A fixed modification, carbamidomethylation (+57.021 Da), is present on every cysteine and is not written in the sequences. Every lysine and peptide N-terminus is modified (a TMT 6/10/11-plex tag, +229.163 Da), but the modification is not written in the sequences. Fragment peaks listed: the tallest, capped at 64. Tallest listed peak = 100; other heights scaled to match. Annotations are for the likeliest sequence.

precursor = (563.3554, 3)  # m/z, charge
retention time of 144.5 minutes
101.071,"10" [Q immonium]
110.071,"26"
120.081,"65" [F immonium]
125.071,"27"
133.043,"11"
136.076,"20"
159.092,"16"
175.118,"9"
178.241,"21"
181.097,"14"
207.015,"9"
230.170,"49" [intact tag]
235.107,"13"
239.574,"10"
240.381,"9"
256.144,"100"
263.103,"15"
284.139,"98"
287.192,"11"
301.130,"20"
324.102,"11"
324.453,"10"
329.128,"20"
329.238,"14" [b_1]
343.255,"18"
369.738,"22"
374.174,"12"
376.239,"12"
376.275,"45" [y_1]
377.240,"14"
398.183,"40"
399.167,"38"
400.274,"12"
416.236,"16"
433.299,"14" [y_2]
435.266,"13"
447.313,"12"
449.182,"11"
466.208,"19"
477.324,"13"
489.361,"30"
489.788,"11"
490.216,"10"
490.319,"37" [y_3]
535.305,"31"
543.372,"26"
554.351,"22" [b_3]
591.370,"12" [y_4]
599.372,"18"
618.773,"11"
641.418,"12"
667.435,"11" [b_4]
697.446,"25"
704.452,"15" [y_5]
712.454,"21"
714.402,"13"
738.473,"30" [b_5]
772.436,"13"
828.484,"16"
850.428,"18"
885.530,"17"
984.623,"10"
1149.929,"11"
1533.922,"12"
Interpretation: VPQIAFVITGGK 99%
Chemical formula: C74[13C]8H136N16[15N]2O19; Theoretical neutral mass: 1687.0438 Da; Precursor error: +0.3 ppm; Explained intensity: 24%; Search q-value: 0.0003; Protein's organism: Felis catus; Neutral mass: 1687.044 Da; Stretches of unproven order: P2-Q3, F6-V7

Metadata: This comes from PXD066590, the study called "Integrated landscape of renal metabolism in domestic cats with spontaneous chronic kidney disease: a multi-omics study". Species of origin: Felis catus. The sample: material: kidney medulla. The enzyme used for digestion was trypsin. The spectra were recorded on Orbitrap Fusion Lumos.